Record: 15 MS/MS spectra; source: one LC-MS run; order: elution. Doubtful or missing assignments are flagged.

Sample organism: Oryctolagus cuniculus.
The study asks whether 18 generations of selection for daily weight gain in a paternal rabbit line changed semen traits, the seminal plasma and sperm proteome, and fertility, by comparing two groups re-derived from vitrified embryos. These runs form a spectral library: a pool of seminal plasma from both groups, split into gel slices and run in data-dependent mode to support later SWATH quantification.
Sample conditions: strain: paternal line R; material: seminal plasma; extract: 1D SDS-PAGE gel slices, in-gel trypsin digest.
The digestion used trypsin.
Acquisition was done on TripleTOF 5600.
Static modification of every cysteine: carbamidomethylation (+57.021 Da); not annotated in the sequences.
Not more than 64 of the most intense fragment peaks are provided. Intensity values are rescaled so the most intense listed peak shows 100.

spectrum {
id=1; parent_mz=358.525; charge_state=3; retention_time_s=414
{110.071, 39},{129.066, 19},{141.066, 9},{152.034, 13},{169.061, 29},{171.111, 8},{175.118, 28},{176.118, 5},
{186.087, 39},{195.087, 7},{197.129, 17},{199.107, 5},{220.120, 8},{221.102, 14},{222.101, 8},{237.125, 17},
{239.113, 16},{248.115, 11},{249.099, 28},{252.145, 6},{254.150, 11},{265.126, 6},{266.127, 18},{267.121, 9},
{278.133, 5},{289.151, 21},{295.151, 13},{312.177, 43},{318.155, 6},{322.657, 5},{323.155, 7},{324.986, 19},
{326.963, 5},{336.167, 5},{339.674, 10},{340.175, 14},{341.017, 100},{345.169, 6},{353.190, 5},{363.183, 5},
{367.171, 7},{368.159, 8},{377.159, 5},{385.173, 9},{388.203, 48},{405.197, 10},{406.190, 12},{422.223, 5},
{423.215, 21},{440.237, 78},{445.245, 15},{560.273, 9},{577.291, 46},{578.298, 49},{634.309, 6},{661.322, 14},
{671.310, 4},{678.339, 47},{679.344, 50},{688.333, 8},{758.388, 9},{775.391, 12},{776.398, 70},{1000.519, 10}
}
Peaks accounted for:
m/z 175.118: y1 +R
m/z 312.177: y2 +H
m/z 440.237: y3 +Q
m/z 577.291: y4 +H
m/z 289.151: y4^2
m/z 678.339: y5 +T
m/z 339.674: y5^2
m/z 775.391: y6 +P
m/z 388.203: y6^2
m/z 186.087: b2 +GQ
m/z 295.151: y2-17
m/z 422.223: y3-18
m/z 560.273: y4-17
m/z 661.322: y5-17
m/z 169.061: b2-17
m/z 171.111: internal PT-28
m/z 199.107: internal PT
m/z 221.102: internal TH-18
m/z 239.113: internal TH
m/z 318.155: internal PTH-18
m/z 336.167: internal PTH
m/z 367.171: internal THQ
m/z 110.071: immonium H
Shortlist: {"GQIPTHQHR": "99%"}
Organism: Oryctolagus cuniculus

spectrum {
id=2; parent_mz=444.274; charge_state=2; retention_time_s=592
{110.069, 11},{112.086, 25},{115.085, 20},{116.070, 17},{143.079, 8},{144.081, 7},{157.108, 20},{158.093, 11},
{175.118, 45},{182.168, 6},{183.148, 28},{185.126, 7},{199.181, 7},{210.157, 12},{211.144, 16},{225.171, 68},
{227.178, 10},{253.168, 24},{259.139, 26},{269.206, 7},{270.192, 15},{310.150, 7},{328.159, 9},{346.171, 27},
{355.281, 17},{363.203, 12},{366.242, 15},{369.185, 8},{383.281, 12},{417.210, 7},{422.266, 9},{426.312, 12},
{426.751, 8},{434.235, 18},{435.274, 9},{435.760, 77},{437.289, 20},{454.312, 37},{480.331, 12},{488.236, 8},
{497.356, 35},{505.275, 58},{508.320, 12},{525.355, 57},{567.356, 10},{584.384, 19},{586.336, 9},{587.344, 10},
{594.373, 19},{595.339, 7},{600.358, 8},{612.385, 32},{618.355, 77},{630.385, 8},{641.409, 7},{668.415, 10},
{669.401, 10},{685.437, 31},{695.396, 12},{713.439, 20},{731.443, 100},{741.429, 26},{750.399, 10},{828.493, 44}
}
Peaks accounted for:
m/z 175.118: y1 +R
m/z 363.203: y3 +ST
m/z 434.235: y4 +A
m/z 505.275: y5 +A
m/z 618.355: y6 +I
m/z 731.443: y7 +I
m/z 270.192: b2 +RI
m/z 383.281: b3 +I
m/z 454.312: b4 +A
m/z 525.355: b5 +A
m/z 612.385: b6 +S
m/z 713.439: b7 +T
m/z 157.108: y1-18
m/z 158.093: y1-17
m/z 259.139: y2-17
m/z 346.171: y3-17
m/z 417.210: y4-17
m/z 600.358: y6-18
m/z 253.168: b2-17
m/z 437.289: b4-17
m/z 508.320: b5-17
m/z 594.373: b6-18
m/z 355.281: a3
m/z 497.356: a5
m/z 685.437: a7
m/z 435.274: precursor-18^2
m/z 435.760: precursor-17^2
m/z 199.181: internal II-28
m/z 227.178: internal II
m/z 112.086: immonium R-17
Shortlist: {"RIIAASTR": "99%"}
Organism: Oryctolagus cuniculus

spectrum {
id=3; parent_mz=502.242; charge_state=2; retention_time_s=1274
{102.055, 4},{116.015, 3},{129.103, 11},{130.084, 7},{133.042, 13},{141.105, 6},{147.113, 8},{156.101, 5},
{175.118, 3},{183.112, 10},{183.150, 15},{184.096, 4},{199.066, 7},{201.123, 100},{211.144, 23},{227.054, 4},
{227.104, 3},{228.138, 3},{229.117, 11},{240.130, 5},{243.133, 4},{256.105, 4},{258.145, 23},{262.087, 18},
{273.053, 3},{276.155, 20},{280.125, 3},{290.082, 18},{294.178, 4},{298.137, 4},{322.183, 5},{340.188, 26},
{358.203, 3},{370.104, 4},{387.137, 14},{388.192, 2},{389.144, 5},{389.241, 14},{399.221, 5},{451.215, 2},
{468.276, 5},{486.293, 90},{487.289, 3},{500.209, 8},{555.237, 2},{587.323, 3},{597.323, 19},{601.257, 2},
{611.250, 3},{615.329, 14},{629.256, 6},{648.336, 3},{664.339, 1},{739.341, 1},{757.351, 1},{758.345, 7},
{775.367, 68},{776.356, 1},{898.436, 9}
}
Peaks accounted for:
m/z 147.113: y1 +K
m/z 276.155: y2 +E
m/z 389.241: y3 +L
m/z 486.293: y4 +P
m/z 615.329: y5 +E
m/z 775.367: y6 +C
m/z 388.192: y6^2
m/z 229.117: b2 +DL
m/z 389.144: b3 +C
m/z 129.103: y1-18
m/z 130.084: y1-17
m/z 258.145: y2-18
m/z 468.276: y4-18
m/z 597.323: y5-18
m/z 757.351: y6-18
m/z 758.345: y6-17
m/z 201.123: a2
m/z 183.150: internal PL-28
m/z 211.144: internal PL
m/z 227.104: internal EP
m/z 243.133: internal LE
m/z 262.087: internal CE-28
m/z 290.082: internal CE
m/z 340.188: internal EPL
m/z 102.055: immonium E
m/z 133.042: immonium C(cam)
Shortlist: {"DLCEPLEK": "99%"}
Organism: Oryctolagus cuniculus

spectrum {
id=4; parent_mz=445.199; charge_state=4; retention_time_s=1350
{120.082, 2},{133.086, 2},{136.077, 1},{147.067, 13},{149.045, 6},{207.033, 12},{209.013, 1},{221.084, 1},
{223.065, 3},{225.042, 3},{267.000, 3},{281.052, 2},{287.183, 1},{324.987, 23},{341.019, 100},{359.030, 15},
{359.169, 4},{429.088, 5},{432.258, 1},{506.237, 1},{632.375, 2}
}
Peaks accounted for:
m/z 359.169: b3 +RSD
m/z 506.237: b4 +F
m/z 120.082: immonium F
m/z 136.077: immonium Y
Shortlist: {"RSDFCYSIEECRR": "60%"}

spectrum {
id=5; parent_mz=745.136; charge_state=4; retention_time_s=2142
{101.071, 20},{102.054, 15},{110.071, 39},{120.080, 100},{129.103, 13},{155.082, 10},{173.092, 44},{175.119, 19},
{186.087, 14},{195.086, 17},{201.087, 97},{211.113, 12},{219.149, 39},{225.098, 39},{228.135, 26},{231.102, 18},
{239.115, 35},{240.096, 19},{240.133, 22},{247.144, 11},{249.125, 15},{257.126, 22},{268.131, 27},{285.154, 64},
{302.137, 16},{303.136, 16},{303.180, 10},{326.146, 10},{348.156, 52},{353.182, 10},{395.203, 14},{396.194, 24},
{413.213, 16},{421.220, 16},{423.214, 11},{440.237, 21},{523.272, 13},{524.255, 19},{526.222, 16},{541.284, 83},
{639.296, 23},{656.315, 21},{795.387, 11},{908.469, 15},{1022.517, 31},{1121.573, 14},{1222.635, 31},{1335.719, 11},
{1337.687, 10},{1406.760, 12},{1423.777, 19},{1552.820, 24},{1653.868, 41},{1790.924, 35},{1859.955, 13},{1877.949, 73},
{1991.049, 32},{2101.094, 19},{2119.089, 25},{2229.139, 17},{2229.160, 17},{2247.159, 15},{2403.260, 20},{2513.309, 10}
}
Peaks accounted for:
m/z 175.119: y1 +R
m/z 303.180: y3 +GA
m/z 440.237: y4 +H
m/z 541.284: y5 +T
m/z 656.315: y6 +D
m/z 1423.777: y13
m/z 1552.820: y14 +E
m/z 1653.868: y15 +T
m/z 1790.924: y16 +H
m/z 1877.949: y17 +S
m/z 1991.049: y18 +L
m/z 2119.089: y19 +Q
m/z 2247.159: y20 +Q
m/z 2403.260: y22 +GV
m/z 201.087: b2 +AE
m/z 348.156: b3 +F
m/z 423.214: y4-17
m/z 523.272: y5-18
m/z 524.255: y5-17
m/z 795.387: y7-17
m/z 908.469: y8-17
m/z 1022.517: y9-17
m/z 1121.573: y10-17
m/z 1222.635: y11-17
m/z 1335.719: y12-17
m/z 1406.760: y13-17
m/z 1859.955: y17-18
m/z 2101.094: y19-18
m/z 2229.139: y20-18
m/z 2513.309: y23-18
m/z 173.092: a2
m/z 186.087: internal QG
m/z 195.086: internal HG
m/z 219.149: internal FV-28
m/z 225.098: internal SH
m/z 228.135: internal VQ
m/z 239.115: internal HT
m/z 247.144: internal FV
m/z 257.126: internal QQ
m/z 285.154: internal VQG
m/z 302.137: internal TEA
m/z 326.146: internal SHT
m/z 413.213: internal QGVQ
m/z 101.071: immonium Q
m/z 102.054: immonium E
m/z 110.071: immonium H
m/z 120.080: immonium F
Shortlist: {"AEFVQGVQQLSHTEAITVNLRDTHGAR": "99%"}

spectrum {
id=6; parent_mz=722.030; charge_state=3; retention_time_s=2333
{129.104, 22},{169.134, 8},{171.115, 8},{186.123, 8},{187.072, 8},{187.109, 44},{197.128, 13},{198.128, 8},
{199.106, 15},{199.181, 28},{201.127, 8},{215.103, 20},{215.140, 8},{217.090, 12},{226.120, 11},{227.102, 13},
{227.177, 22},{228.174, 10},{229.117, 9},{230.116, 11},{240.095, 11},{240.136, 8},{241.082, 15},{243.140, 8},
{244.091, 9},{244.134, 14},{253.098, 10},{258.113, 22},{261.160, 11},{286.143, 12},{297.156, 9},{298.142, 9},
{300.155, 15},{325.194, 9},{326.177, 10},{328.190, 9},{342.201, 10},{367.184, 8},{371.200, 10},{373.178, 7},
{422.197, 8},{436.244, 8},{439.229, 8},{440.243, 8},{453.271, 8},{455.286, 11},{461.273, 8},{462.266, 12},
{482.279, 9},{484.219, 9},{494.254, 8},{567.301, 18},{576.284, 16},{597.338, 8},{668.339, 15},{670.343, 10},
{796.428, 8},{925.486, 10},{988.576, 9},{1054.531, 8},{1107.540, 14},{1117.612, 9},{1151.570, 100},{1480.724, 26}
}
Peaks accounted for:
m/z 439.229: y3 +TYR
m/z 668.339: y5 +TQ
m/z 796.428: y6 +K
m/z 925.486: y7 +E
m/z 1054.531: y8 +E
m/z 1151.570: y9 +P
m/z 576.284: y9^2
m/z 1480.724: y12 +SEL
m/z 215.103: b2 +DV
m/z 328.190: b3 +L
m/z 422.197: y3-17
m/z 187.109: a2
m/z 300.155: internal LAD
Shortlist: {"DVLADAVSELPEEKTQTYR": "99%"}

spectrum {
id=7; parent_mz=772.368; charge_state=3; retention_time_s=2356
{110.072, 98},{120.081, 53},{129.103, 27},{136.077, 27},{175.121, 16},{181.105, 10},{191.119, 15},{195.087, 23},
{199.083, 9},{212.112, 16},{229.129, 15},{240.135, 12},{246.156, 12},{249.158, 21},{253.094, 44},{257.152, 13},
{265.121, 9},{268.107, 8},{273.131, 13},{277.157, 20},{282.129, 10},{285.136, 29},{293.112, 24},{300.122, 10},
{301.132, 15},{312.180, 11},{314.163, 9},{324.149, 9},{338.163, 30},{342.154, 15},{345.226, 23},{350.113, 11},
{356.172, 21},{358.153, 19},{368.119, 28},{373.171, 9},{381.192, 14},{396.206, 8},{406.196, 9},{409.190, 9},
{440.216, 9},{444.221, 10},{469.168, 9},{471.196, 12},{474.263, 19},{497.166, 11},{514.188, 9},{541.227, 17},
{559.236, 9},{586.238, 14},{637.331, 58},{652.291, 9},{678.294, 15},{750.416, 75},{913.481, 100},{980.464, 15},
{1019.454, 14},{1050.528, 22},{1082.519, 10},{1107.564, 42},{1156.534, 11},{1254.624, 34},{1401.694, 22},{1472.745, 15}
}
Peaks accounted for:
m/z 175.121: y1 +R
m/z 246.156: y2 +A
m/z 345.226: y3 +V
m/z 474.263: y4 +E
m/z 637.331: y5 +Y
m/z 750.416: y6 +L
m/z 913.481: y7 +Y
m/z 1050.528: y8 +H
m/z 1107.564: y9 +G
m/z 1254.624: y10 +F
m/z 1401.694: y11 +F
m/z 1472.745: y12 +A
m/z 980.464: y16^2
m/z 356.172: b3 +AFH
m/z 471.196: b4 +D
m/z 229.129: y2-17
m/z 338.163: b3-18
m/z 191.119: a2
m/z 195.087: internal GH
m/z 249.158: internal YL-28
m/z 253.094: internal HD
m/z 277.157: internal YL
m/z 285.136: internal FH
m/z 293.112: internal YE
m/z 301.132: internal HY
m/z 342.154: internal FGH
m/z 358.153: internal GHY
m/z 368.119: internal HDD
m/z 373.171: internal DEK
m/z 406.196: internal LYE
m/z 440.216: internal YLY
m/z 497.166: internal HDDE
m/z 110.072: immonium H
m/z 120.081: immonium F
m/z 136.077: immonium Y
Shortlist: {"AFHDDEKAFFGHYLYEVAR": "99%"}
Organism: Oryctolagus cuniculus

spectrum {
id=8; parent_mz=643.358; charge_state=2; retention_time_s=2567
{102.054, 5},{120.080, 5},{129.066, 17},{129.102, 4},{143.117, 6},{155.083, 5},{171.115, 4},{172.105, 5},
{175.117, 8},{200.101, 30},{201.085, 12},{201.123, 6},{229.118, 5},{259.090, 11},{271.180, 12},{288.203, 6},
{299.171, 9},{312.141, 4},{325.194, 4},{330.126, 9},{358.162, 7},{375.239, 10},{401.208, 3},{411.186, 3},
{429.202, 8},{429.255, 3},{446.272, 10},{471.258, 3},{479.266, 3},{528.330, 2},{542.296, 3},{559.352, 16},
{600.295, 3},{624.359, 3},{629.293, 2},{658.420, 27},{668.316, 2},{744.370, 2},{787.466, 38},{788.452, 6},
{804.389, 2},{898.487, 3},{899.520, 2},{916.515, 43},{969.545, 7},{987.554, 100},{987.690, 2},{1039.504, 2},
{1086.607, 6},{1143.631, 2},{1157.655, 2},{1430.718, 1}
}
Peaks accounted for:
m/z 175.117: y1 +R
m/z 288.203: y2 +I
m/z 375.239: y3 +S
m/z 446.272: y4 +A
m/z 559.352: y5 +L
m/z 658.420: y6 +V
m/z 787.466: y7 +E
m/z 916.515: y8 +E
m/z 987.554: y9 +A
m/z 1086.607: y10 +V
m/z 1157.655: y11 +A
m/z 129.066: b2 +AG
m/z 200.101: b3 +A
m/z 299.171: b4 +V
m/z 271.180: y2-17
m/z 898.487: y8-18
m/z 969.545: y9-18
m/z 172.105: a3
m/z 143.117: internal AV-28
m/z 171.115: internal AV
m/z 201.085: internal AE
m/z 201.123: internal SI
m/z 229.118: internal EV
m/z 259.090: internal EE
m/z 358.162: internal EEV
m/z 102.054: immonium E
Shortlist: {"AGAVAEEVLASIR": "99%"}
Organism: Oryctolagus cuniculus

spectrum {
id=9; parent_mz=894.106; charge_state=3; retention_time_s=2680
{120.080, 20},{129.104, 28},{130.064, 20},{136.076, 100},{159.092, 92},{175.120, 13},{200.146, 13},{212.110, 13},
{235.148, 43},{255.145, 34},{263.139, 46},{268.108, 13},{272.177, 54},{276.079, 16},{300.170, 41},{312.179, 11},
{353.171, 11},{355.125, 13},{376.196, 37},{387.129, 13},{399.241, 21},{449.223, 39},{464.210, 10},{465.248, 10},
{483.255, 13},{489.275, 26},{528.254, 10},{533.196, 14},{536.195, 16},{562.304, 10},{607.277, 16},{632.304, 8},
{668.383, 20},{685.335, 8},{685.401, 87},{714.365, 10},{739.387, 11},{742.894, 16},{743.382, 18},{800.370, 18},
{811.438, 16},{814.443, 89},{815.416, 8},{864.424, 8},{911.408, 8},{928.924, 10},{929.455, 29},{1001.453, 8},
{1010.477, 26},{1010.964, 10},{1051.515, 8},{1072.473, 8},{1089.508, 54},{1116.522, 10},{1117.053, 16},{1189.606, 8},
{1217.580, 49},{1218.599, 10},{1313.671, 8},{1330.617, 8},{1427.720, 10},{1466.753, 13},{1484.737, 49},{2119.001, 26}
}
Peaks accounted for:
m/z 175.120: y1 +R
m/z 376.196: y3 +SN
m/z 489.275: y4 +L
m/z 685.401: y6 +PV
m/z 814.443: y7 +E
m/z 929.455: y8 +D
m/z 1089.508: y9 +C
m/z 1217.580: y10 +K
m/z 1427.720: y12 +PL
m/z 714.365: y12^2
m/z 1484.737: y13 +G
m/z 742.894: y13^2
m/z 864.424: y15^2 +QD
m/z 1010.477: y17^2 +YE
m/z 2119.001: y18 +V
m/z 263.139: b2 +YV
m/z 449.223: b3 +W
m/z 562.304: b4 +L
m/z 668.383: y6-17
m/z 1072.473: y9-17
m/z 1313.671: y11-17
m/z 1466.753: y13-18
m/z 1001.453: y17-18^2
m/z 1051.515: y18-17^2
m/z 235.148: a2
m/z 272.177: internal WL-28
m/z 300.170: internal WL
m/z 399.241: internal VWL
m/z 136.076: immonium Y
m/z 159.092: immonium W
Shortlist: {"YVWLVYEQDGPLKCDEPVLSNR": "99%"}
Organism: Oryctolagus cuniculus

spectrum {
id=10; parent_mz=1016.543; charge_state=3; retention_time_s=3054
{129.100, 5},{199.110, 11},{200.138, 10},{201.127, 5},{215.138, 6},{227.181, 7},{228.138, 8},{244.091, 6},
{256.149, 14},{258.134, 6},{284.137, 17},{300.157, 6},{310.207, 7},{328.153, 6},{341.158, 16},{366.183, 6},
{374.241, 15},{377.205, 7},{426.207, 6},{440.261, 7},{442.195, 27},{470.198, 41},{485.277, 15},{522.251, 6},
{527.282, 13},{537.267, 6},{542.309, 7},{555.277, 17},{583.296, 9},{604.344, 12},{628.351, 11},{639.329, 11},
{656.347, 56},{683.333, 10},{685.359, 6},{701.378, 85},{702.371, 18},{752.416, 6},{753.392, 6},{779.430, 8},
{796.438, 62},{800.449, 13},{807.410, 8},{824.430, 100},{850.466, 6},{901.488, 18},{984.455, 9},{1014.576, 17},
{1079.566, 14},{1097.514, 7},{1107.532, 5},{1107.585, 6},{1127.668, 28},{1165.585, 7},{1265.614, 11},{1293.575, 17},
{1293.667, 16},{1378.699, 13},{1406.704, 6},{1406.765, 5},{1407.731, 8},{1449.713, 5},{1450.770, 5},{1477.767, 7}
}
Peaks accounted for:
m/z 374.241: y3 +NLK
m/z 701.378: y6 +PTE
m/z 800.449: y7 +V
m/z 901.488: y8 +T
m/z 1014.576: y9 +L
m/z 1127.668: y10 +I
m/z 485.277: b4
m/z 542.309: b5 +G
m/z 656.347: b6 +N
m/z 753.392: b7 +P
m/z 377.205: b7^2
m/z 824.430: b8 +A
m/z 1107.585: b10 +PW
m/z 1406.704: b13 +GEL
m/z 1477.767: b14 +A
m/z 129.100: y1-18
m/z 639.329: b6-17
m/z 807.410: b8-17
m/z 628.351: a6
m/z 796.438: a8
m/z 1079.566: a10
m/z 215.138: internal LT
m/z 244.091: internal EN
m/z 284.137: internal PW
m/z 300.157: internal GEL
m/z 341.158: internal PWG
m/z 442.195: internal PTEN
m/z 470.198: internal PWGE
m/z 555.277: internal PTENL
Shortlist: {"RSLQGNPAPWGELATDNIILTVPTENLK": "99%"}

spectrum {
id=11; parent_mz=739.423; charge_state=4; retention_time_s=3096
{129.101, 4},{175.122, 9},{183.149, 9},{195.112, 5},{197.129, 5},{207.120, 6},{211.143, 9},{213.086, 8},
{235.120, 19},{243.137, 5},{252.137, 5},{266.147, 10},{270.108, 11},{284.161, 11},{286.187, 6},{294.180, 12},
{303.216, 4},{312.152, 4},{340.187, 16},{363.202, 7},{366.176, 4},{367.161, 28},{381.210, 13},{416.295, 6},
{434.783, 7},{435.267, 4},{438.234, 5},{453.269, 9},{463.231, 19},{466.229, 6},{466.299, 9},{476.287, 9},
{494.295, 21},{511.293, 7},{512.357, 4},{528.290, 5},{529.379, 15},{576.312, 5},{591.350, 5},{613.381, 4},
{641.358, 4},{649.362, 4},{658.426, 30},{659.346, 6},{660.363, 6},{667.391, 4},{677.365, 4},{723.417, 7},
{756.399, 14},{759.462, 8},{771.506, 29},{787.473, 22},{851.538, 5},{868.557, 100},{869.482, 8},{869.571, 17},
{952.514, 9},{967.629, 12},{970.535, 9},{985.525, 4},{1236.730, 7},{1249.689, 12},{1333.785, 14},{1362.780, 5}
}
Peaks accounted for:
m/z 175.122: y1 +R
m/z 303.216: y2 +K
m/z 416.295: y3 +L
m/z 529.379: y4 +I
m/z 658.426: y5 +E
m/z 771.506: y6 +L
m/z 868.557: y7 +P
m/z 434.783: y7^2
m/z 967.629: y8 +V
m/z 1236.730: y11 +GPD
m/z 1333.785: y12 +P
m/z 667.391: y12^2
m/z 286.187: y2-17
m/z 512.357: y4-17
m/z 851.538: y7-17
m/z 985.525: b20-18^2
m/z 266.147: internal PVS-18
m/z 270.108: internal GPD
m/z 284.161: internal PVS
m/z 294.180: internal PPV
m/z 340.187: internal PLE
m/z 366.176: internal HLD
m/z 367.161: internal PGPD
m/z 381.210: internal SPPV
m/z 453.269: internal PLEI
m/z 463.231: internal PHLD
m/z 466.229: internal PGPDV
m/z 494.295: internal PPVSL
m/z 528.290: internal PPVPH
m/z 576.312: internal PHLDL
m/z 591.350: internal PPVSLP
m/z 659.346: internal PVPHLD
m/z 677.365: internal PHLDLT
Shortlist: {"ASPPVSLPPVPHLDLTPGPDVPLEILKR": "90%"}
Organism: Oryctolagus cuniculus

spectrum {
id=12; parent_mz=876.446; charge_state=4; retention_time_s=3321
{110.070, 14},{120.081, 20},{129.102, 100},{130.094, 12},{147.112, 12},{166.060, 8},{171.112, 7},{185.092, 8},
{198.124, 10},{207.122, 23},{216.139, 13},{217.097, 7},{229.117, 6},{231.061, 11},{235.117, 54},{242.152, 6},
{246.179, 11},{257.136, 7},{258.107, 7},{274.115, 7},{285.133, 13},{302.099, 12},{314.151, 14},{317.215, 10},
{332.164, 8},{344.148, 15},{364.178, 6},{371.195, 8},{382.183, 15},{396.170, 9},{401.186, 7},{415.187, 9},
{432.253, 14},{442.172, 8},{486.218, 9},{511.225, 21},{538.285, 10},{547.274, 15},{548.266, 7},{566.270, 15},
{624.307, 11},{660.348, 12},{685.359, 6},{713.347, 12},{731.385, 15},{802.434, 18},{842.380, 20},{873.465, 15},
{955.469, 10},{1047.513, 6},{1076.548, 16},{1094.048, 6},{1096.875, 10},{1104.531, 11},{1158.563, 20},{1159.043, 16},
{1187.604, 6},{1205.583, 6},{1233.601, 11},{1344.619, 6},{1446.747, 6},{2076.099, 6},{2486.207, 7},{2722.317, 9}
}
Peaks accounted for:
m/z 147.112: y1 +K
m/z 246.179: y2 +V
m/z 317.215: y3 +A
m/z 432.253: y4 +D
m/z 547.274: y5 +D
m/z 660.348: y6 +L
m/z 731.385: y7 +A
m/z 802.434: y8 +A
m/z 873.465: y9 +A
m/z 2076.099: y21
m/z 2722.317: y26
m/z 216.139: b2 +SK
m/z 548.266: b15^3
m/z 129.102: y1-18
m/z 1094.048: y22-18^2
m/z 1158.563: y23-17^2
m/z 198.124: b2-18
m/z 1047.513: b19-17^2
m/z 242.152: internal VAA
m/z 258.107: internal GAE
m/z 302.099: internal DDA
m/z 382.183: internal FPH
m/z 511.225: internal PHFE
m/z 566.270: internal PSFPH
m/z 624.307: internal PHFEL
m/z 110.070: immonium H
m/z 120.081: immonium F
Shortlist: {"SKPSFPHFELQEGSAQLRAYGAEVAAALDDAVK": "90%"}

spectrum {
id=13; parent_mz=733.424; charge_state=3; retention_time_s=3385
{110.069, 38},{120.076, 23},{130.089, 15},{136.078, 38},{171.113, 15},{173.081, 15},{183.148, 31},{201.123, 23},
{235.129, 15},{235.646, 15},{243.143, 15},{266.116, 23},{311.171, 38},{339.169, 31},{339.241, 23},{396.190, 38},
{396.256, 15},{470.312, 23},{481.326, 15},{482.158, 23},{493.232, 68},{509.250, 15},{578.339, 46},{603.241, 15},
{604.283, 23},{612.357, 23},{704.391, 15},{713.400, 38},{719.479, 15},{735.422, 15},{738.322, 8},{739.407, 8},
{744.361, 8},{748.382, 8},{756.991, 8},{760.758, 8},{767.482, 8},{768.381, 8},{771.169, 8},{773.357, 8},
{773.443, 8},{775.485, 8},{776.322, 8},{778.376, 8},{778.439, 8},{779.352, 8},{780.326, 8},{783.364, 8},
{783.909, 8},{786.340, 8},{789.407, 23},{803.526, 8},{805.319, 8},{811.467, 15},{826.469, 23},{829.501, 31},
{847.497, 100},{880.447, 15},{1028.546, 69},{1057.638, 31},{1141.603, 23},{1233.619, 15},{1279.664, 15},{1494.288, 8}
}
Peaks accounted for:
m/z 612.357: y5
m/z 713.400: y6 +T
m/z 826.469: y7 +L
m/z 1028.546: y9 +SD
m/z 1141.603: y10 +L
m/z 339.169: b4
m/z 396.190: b5 +G
m/z 493.232: b6 +P
m/z 847.497: b9 +IKI
m/z 1057.638: b11 +PL
m/z 829.501: b9-18
m/z 311.171: a4
m/z 339.241: internal PIK
m/z 110.069: immonium H
Shortlist: {"[-17.0265]-QGGLGPIKIPLLSDLTHQISK": "90%"}
Organism: Oryctolagus cuniculus

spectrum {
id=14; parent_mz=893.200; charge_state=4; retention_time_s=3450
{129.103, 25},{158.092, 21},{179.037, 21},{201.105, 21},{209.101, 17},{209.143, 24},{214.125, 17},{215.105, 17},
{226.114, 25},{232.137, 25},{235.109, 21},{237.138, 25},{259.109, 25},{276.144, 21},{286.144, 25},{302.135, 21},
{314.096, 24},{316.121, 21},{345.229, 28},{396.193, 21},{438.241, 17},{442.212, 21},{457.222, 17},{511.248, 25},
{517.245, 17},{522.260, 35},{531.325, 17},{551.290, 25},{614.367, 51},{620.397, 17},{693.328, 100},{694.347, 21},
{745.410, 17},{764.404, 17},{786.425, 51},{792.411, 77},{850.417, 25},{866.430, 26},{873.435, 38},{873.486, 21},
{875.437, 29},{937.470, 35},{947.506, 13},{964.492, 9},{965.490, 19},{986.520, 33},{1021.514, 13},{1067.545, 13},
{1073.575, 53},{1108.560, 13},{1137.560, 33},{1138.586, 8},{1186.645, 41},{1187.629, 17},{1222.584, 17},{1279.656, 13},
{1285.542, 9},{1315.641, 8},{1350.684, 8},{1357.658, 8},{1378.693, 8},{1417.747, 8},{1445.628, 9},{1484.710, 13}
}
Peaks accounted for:
m/z 232.137: y2 +GR
m/z 345.229: y3 +I
m/z 531.325: y5 +SV
m/z 850.417: y8 +GDM[+15.9949]
m/z 1137.560: y11 +SLS
m/z 237.138: b2 +HV
m/z 522.260: b5 +GDL
m/z 693.328: b7 +GN
m/z 792.411: b8 +V
m/z 964.492: b10 +TA
m/z 1021.514: b11 +G
m/z 511.248: b11^2
m/z 1108.560: b12 +S
m/z 1222.584: b13 +N
m/z 1378.693: b15 +GV
m/z 1067.545: b22^2
m/z 158.092: y1-17
m/z 614.367: y6-64
m/z 517.245: y10-17^2
m/z 1186.645: y12-64
m/z 276.144: b3-18
m/z 875.437: b9-18
m/z 209.143: a2
m/z 1350.684: a15
m/z 286.144: internal GDL
m/z 302.135: internal DSV
Shortlist: {"HVGDLGNVTAGSNGVADVLIEDSVISLSGDM[+15.9949]SVIGR": "90%"}
Organism: Oryctolagus cuniculus

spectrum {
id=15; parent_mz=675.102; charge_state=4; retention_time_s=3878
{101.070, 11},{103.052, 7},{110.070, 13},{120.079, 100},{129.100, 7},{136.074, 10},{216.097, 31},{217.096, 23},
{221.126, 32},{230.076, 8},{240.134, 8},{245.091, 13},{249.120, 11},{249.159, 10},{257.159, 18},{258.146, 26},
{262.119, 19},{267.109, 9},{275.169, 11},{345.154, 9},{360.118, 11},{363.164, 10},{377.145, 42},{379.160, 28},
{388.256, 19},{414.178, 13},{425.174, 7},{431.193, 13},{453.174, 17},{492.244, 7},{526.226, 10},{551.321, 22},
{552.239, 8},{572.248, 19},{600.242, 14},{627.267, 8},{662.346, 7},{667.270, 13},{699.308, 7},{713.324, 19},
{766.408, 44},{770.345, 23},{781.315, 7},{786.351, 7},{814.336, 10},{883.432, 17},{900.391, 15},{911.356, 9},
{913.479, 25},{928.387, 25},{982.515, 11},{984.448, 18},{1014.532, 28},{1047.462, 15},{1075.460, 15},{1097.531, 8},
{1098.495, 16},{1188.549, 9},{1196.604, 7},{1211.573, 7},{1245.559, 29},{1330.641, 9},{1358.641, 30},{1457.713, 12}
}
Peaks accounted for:
m/z 275.169: y2 +QK
m/z 388.256: y3 +L
m/z 551.321: y4 +Y
m/z 766.408: y6 +SQ
m/z 913.479: y7 +F
m/z 1014.532: y8 +T
m/z 262.119: b2 +FN
m/z 377.145: b3 +D
m/z 928.387: b8
m/z 1075.460: b9 +F
m/z 1188.549: b10 +I
m/z 1245.559: b11 +G
m/z 1358.641: b12 +L
m/z 1457.713: b13 +V
m/z 258.146: y2-17
m/z 662.346: y5-17
m/z 245.091: b2-17
m/z 360.118: b3-17
m/z 911.356: b8-17
m/z 900.391: a8
m/z 1047.462: a9
m/z 1330.641: a12
m/z 216.097: internal SQ
m/z 230.076: internal ND
m/z 267.109: internal EH
m/z 379.160: internal SQY
m/z 414.178: internal EHF
m/z 453.174: internal GEEH
m/z 492.244: internal SQYL
m/z 101.070: immonium Q
m/z 110.070: immonium H
m/z 120.079: immonium F
m/z 136.074: immonium Y
Shortlist: {"FNDVGEEHFIGLVLITFSQYLQK": "99%"}